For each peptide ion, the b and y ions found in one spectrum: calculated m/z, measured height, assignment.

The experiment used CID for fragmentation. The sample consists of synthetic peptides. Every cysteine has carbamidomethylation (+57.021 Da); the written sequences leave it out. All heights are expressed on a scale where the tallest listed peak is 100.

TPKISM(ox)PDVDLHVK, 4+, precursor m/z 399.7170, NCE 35
"128.418","1"[y3³⁺]  "147.113","4"[y1]  "164.105","1"[b3²⁺]  "166.113","1"[y4³⁺]  "192.124","1"[y3²⁺]  "199.108","4"[b2]
"204.455","1"[y5³⁺]  "220.647","1"[b4²⁺]  "237.478","1"[y6³⁺]  "246.181","6"[y2]  "248.666","52"[y4²⁺]  "308.171","26"[y8³⁺]
"327.203","1"[b3]  "337.681","31"[b6²⁺]  "355.713","15"[y6²⁺]  "357.183","6"[y9³⁺]  "383.240","7"[y3]  "386.194","6"[y10³⁺]
"386.207","6"[b7²⁺]  "413.227","3"[y7²⁺]  "423.888","1"[y11³⁺]  "440.287","2"[b4]  "443.721","11"[b8²⁺]  "450.896","1"[b12³⁺]
"461.753","100"[y8²⁺]  "466.587","11"[y12³⁺]  "483.918","3"[b13³⁺]  "493.255","13"[b9²⁺]  "496.324","4"[y4]  "498.938","47"[y13³⁺]
"527.319","4"[b5]  "535.271","4"[y9²⁺]  "550.768","24"[b10²⁺]  "578.787","1"[y10²⁺]  "607.310","1"[b11²⁺]  "611.351","6"[y5]
"635.329","3"[y11²⁺]  "674.354","11"[b6]  "699.376","1"[y12²⁺]  "710.420","5"[y6]  "825.446","2"[y7]  "886.434","1"[b8]
"922.499","1"[y8]  "1100.529","1"[b10]

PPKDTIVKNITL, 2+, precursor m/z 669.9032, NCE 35
"195.113","1"[b2]  "233.150","5"[y2]  "323.208","5"[b3]  "344.224","1"[y6²⁺]  "346.234","1"[y3]  "376.221","1"[b7²⁺]
"438.235","11"[b4]  "440.269","7"[b8²⁺]  "451.289","1"[y8²⁺]  "460.277","2"[y4]  "497.290","22"[b9²⁺]  "508.803","1"[y9²⁺]
"539.282","7"[b5]  "553.832","100"[b10²⁺]  "572.850","14"[y10²⁺]  "588.372","11"[y5]  "604.356","69"[b11²⁺]  "621.377","23"[y11²⁺]
"652.366","26"[b6]  "687.440","6"[y6]  "751.435","31"[b7]  "800.524","2"[y7]  "879.530","24"[b8]  "901.572","10"[y8]
"993.573","6"[b9]  "1016.599","6"[y9]  "1106.657","9"[b10]  "1144.694","3"[y10]  "1207.704","1"[b11]  "1241.746","2"[y11]

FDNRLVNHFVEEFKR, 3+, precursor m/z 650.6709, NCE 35
"263.103","2"[b2]  "267.127","1"[b4²⁺]  "290.166","1"[y4²⁺]  "303.214","1"[y2]  "354.687","4"[y5²⁺]  "373.203","1"[b6²⁺]
"404.222","4"[y6²⁺]  "430.225","4"[b7²⁺]  "450.282","9"[y3]  "477.756","23"[y7²⁺]  "498.754","62"[b8²⁺]  "533.247","6"[b4]
"546.285","21"[y8²⁺]  "572.288","48"[b9²⁺]  "579.325","22"[y4]  "603.307","9"[y9²⁺]  "621.823","44"[b10²⁺]  "646.331","1"[b5]
"686.344","19"[b11²⁺]  "708.367","50"[y5]  "709.383","18"[y11²⁺]  "745.399","14"[b6]  "750.865","18"[b12²⁺]  "787.434","3"[y12²⁺]
"807.436","100"[y6]  "824.399","15"[b13²⁺]  "844.455","10"[y13²⁺]  "859.442","23"[b7]  "888.447","22"[b14²⁺]  "901.968","6"[y14²⁺]
"954.504","40"[y7]  "996.501","15"[b8]  "1091.563","2"[y8]  "1143.569","2"[b9]  "1205.606","1"[y9]  "1242.638","2"[b10]
"1371.680","1"[b11]  "1500.723","1"[b12]  "1647.791","1"[b13]

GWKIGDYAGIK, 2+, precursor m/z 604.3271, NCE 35
"244.108","6"[b2]  "260.197","1"[y2]  "271.658","1"[b5²⁺]  "317.218","2"[y3]  "372.203","10"[b3]  "388.255","2"[y4]
"418.729","1"[y8²⁺]  "446.222","1"[b8²⁺]  "474.732","8"[b9²⁺]  "482.777","69"[y9²⁺]  "485.287","46"[b4]  "531.274","1"[b10²⁺]
"542.309","4"[b5]  "551.319","36"[y5]  "575.816","3"[y10²⁺]  "657.336","26"[b6]  "666.346","6"[y6]  "723.367","96"[y7]
"820.399","1"[b7]  "836.451","100"[y8]  "891.436","2"[b8]  "948.457","2"[b9]  "964.546","15"[y9]  "1061.542","7"[b10]

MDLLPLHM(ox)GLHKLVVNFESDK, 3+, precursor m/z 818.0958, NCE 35
"247.075","2"[b2]  "262.140","1"[y2]  "313.145","1"[y5²⁺]  "349.172","1"[y3]  "360.159","14"[b3]  "370.167","1"[y6²⁺]
"469.235","1"[y8²⁺]  "473.243","3"[b4]  "478.214","1"[y4]  "484.241","1"[b8²⁺]  "569.293","1"[b10²⁺]  "570.296","1"[b5]
"589.824","3"[y10²⁺]  "625.283","2"[y5]  "637.823","2"[b11²⁺]  "658.354","2"[y11²⁺]  "683.380","2"[b6]  "701.870","5"[b12²⁺]
"714.896","3"[y12²⁺]  "739.326","5"[y6]  "743.407","4"[y13²⁺]  "758.412","7"[b13²⁺]  "807.947","5"[b14²⁺]  "820.439","1"[b7]
"838.394","4"[y7]  "857.481","3"[b15²⁺]  "885.454","8"[y15²⁺]  "914.502","2"[b16²⁺]  "937.463","6"[y8]  "941.996","3"[y16²⁺]
"967.474","3"[b8]  "988.036","2"[b17²⁺]  "990.522","100"[y17²⁺]  "1024.495","1"[b9]  "1047.064","7"[y18²⁺]  "1050.547","7"[y9]
"1052.558","4"[b18²⁺]  "1096.074","1"[b19²⁺]  "1103.606","5"[y19²⁺]  "1137.579","2"[b10]  "1153.587","5"[b20²⁺]  "1178.642","3"[y10]
"1274.638","1"[b11]  "1315.700","1"[y11]  "1402.733","1"[b12]  "1485.806","1"[y13]  "1515.817","1"[b13]  "1632.841","1"[y14]

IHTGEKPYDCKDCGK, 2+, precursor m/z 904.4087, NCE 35
"251.150","1"[b2]  "352.198","6"[b3]  "364.165","29"[y3]  "409.219","1"[b4]  "479.192","12"[y4]  "521.254","3"[b9²⁺]
"538.262","21"[b5]  "601.269","1"[b10²⁺]  "607.287","2"[y5]  "635.781","3"[y10²⁺]  "665.316","2"[b11²⁺]  "666.357","31"[b6]
"700.303","1"[y11²⁺]  "728.813","7"[y12²⁺]  "763.410","1"[b7]  "767.317","79"[y6]  "779.337","39"[y13²⁺]  "802.845","6"[b13²⁺]
"831.356","18"[b14²⁺]  "847.867","24"[y14²⁺]  "882.344","13"[y7]  "926.473","5"[b8]  "1041.500","73"[b9]  "1045.408","2"[y8]
"1142.460","100"[y9]  "1201.531","5"[b10]  "1270.555","20"[y10]  "1329.626","16"[b11]  "1399.598","2"[y11]  "1444.653","29"[b12]
"1456.620","21"[y12]  "1557.667","21"[y13]  "1604.683","1"[b13]

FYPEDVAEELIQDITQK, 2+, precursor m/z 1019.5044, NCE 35
"311.139","1"[b2]  "376.219","4"[y3]  "408.192","1"[b3]  "489.303","4"[y4]  "537.234","2"[b4]  "544.303","1"[y9²⁺]
"604.330","5"[y5]  "644.343","1"[y11²⁺]  "652.261","3"[b5]  "693.877","2"[y12²⁺]  "732.389","9"[y6]  "751.330","7"[b6]
"751.391","7"[y13²⁺]  "815.912","1"[y14²⁺]  "822.367","4"[b7]  "845.473","13"[y7]  "864.439","100"[y15²⁺]  "945.970","2"[y16²⁺]
"951.409","24"[b8]  "958.557","11"[y8]  "1080.452","6"[b9]  "1087.599","14"[y9]  "1193.536","7"[b10]  "1216.642","9"[y10]
"1287.679","15"[y11]  "1306.620","8"[b11]  "1386.747","6"[y12]  "1434.679","4"[b12]  "1501.774","6"[y13]  "1549.706","3"[b13]
"1630.817","1"[y14]  "1662.790","5"[b14]  "1727.870","4"[y15]  "1763.837","2"[b15]  "1890.933","3"[y16]  "1891.896","4"[b16]

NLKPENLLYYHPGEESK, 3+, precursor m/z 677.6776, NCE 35
"227.145","1"[b4²⁺]  "228.134","2"[b2]  "234.145","5"[y2]  "275.129","1"[y5²⁺]  "323.656","1"[y6²⁺]  "348.687","1"[b6²⁺]
"356.229","2"[b3]  "363.187","1"[y3]  "392.185","4"[y7²⁺]  "405.229","2"[b7²⁺]  "453.282","1"[b4]  "461.771","2"[b8²⁺]
"473.717","2"[y8²⁺]  "492.230","1"[y4]  "543.303","2"[b9²⁺]  "549.251","2"[y5]  "555.249","7"[y9²⁺]  "582.325","2"[b5]
"611.791","3"[y10²⁺]  "624.835","1"[b10²⁺]  "646.304","34"[y6]  "693.364","7"[b11²⁺]  "696.367","5"[b6]  "725.354","3"[y12²⁺]
"741.891","1"[b12²⁺]  "770.401","1"[b13²⁺]  "783.363","13"[y7]  "789.875","1"[y13²⁺]  "809.452","8"[b7]  "834.923","5"[b14²⁺]
"838.402","100"[y14²⁺]  "899.444","34"[b15²⁺]  "902.449","23"[y15²⁺]  "922.536","7"[b8]  "942.960","5"[b16²⁺]  "946.427","12"[y8]
"958.991","1"[y16²⁺]  "1085.599","4"[b9]  "1109.490","13"[y9]  "1222.574","2"[y10]  "1248.662","4"[b10]  "1335.658","1"[y11]
"1385.721","1"[b11]  "1449.701","1"[y12]  "1578.743","1"[y13]  "1675.796","1"[y14]

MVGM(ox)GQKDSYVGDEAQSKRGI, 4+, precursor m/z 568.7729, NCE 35
"173.116","1"[y3²⁺]  "230.142","1"[y6³⁺]  "231.116","6"[b2]  "237.163","1"[y4²⁺]  "253.821","1"[y7³⁺]  "288.138","1"[b3]
"296.835","1"[y8³⁺]  "335.177","1"[y9³⁺]  "345.224","1"[y3]  "354.184","1"[y10³⁺]  "380.227","5"[y7²⁺]  "387.207","2"[y11³⁺]
"432.191","1"[b8²⁺]  "435.173","2"[b4]  "441.561","2"[y12³⁺]  "444.749","10"[y8²⁺]  "470.572","1"[y13³⁺]  "473.319","2"[y4]
"475.707","4"[b9²⁺]  "492.194","2"[b5]  "502.262","6"[y9²⁺]  "508.914","1"[y14³⁺]  "530.773","40"[y10²⁺]  "551.613","14"[y15³⁺]
"557.239","15"[b10²⁺]  "560.352","13"[y5]  "580.307","22"[y11²⁺]  "594.299","2"[y16³⁺]  "606.773","5"[b11²⁺]  "613.306","7"[y17³⁺]
"620.253","1"[b6]  "635.284","1"[b12²⁺]  "661.839","6"[y12²⁺]  "662.318","11"[y18³⁺]  "688.410","1"[y6]  "692.797","8"[b13²⁺]
"695.323","1"[b19³⁺]  "705.355","6"[y13²⁺]  "714.348","100"[y20³⁺]  "748.348","2"[b7]  "757.319","1"[b14²⁺]  "759.447","1"[y7]
"762.868","4"[y14²⁺]  "826.916","1"[y15²⁺]  "863.375","1"[b8]  "888.490","1"[y8]  "900.382","1"[b17²⁺]  "919.456","1"[y17²⁺]
"950.407","1"[b9]  "1003.517","1"[y9]  "1021.484","1"[y19²⁺]  "1060.538","1"[y10]  "1113.470","2"[b10]  "1212.539","1"[b11]

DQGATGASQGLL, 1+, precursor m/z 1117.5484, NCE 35
"372.151","1"[b4]  "430.266","1"[y4]  "473.199","1"[b5]  "517.298","7"[y5]  "530.221","1"[b6]  "588.335","3"[y6]
"601.258","12"[b7]  "645.357","10"[y7]  "688.290","9"[b8]  "746.404","22"[y8]  "816.348","19"[b9]  "817.441","6"[y9]
"873.370","15"[b10]  "874.463","22"[y10]  "986.454","100"[b11]  "1002.521","5"[y11]